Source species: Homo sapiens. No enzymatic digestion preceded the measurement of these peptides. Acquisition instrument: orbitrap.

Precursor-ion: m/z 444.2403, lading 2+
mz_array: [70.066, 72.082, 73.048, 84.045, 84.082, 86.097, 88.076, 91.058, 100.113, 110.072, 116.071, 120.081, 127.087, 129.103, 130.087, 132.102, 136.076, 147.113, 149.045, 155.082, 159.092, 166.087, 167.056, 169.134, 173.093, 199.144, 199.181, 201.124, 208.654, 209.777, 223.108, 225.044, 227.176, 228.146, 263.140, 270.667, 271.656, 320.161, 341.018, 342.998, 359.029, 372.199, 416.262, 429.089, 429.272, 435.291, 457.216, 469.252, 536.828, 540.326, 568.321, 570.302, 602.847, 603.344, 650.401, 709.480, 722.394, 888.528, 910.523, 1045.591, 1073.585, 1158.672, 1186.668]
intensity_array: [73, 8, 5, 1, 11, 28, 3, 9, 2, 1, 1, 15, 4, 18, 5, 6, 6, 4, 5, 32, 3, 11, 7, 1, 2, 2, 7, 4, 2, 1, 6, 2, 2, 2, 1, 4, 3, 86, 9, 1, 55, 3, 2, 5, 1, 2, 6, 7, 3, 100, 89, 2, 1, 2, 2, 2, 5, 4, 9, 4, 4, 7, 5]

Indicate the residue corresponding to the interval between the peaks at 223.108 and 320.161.
The difference is 97.053, which corresponds to proline (P), residue mass 97.053.

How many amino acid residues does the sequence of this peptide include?
9 amino acid residues.

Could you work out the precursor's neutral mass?
886.466 Da, from (m/z − 1.00728) × 2.

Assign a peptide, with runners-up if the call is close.
ARSGPVPGF
Estimated probability: 99%
Competing matches: none found

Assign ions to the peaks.
70.066 immonium P | 72.082 immonium V | 120.081 immonium F | 127.087 int GP-CO | 155.082 int GP | 166.087 y1 | 223.108 y2 | 228.146 b2 | 320.161 y3 | 372.199 b4 | 469.252 b5 | 540.326 a6 | 568.321 b6 | 722.394 b8

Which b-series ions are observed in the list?
b2, b4, b5, b6 and b8.